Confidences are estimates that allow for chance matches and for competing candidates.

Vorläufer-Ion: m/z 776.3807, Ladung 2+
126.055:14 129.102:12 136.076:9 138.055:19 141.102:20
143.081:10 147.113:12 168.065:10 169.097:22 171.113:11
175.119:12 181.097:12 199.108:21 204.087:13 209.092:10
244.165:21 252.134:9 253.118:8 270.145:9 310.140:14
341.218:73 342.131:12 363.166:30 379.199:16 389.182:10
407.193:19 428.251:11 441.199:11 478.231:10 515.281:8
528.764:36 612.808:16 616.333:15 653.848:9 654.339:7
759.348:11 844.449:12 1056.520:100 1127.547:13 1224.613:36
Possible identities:
1. EPTPAPDEVTSSPPK, 0.99
Elemental formula: C67H106N16O26 | Precursor mass error: +0.3 ppm | Explained intensity: 72% | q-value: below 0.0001 | Species: Drosophila melanogaster | Measured neutral mass: 1550.747 Da | Stretches of unproven order: E1-T3, P6-D7, E8-V9
Peak assignments: 1056.520 y10, 341.218 y3, 1224.613 y12, 528.764 y10++, 169.097 int(PA), 244.165 y2, 199.108 a2, 141.102 int(PA-CO), 407.193 b4-H2O, 612.808 y12++, 616.333 y6, 310.140 b3-H2O, 1127.547 y11, 342.131 int(PDE), 147.113 y1, 844.449 y8, 129.102 y1-H2O, 441.199 int(PDEV), 428.251 y4, 478.231 b5-H2O, 209.092 b2-H2O, 270.145 int(TPA), 252.134 int(TPA-H2O), 515.281 y5

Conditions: Biological source: Drosophila melanogaster. Digested with trypsin. Acquisition: HCD on Q Exactive.